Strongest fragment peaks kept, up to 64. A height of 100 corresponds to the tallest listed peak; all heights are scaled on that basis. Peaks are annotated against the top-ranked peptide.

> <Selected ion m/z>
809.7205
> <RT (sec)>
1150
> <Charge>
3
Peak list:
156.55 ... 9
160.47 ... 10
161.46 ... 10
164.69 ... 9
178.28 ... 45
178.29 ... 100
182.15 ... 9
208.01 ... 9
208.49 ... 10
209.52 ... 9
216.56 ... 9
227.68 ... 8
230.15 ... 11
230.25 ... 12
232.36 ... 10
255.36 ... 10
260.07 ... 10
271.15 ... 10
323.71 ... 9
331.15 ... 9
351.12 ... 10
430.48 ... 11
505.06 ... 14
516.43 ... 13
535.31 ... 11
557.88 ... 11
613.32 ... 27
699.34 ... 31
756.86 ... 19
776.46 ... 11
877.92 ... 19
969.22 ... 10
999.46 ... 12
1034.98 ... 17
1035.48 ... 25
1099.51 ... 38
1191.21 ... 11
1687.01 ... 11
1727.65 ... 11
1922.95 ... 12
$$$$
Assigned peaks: 613.32 -> y10++ | 699.34 -> y12++ +GD | 756.86 -> y13++ +D | 877.92 -> y15++ +EI | 999.46 -> y17++ +NE | 1034.98 -> y18++ +A | 1099.51 -> y19++ +E | 230.15 -> b2 +TK | 1035.48 -> y18++ M+1
Putative peptide: TKEANEEIDGDERPETSHLTR - very likely
Mods: none
Calculated monoisotopic mass: 2426.1310 Da
Precursor mass error: +3.6 ppm
Intensity explained: 31%
Bond coverage: 7 of 20
Measured neutral mass: 2426.140 Da

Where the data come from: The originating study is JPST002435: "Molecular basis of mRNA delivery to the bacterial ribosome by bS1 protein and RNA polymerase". The sample derives from Escherichia coli. The digestion used trypsin. The measurements used Orbitrap Fusion Lumos as the mass spectrometer and HCD for fragmentation.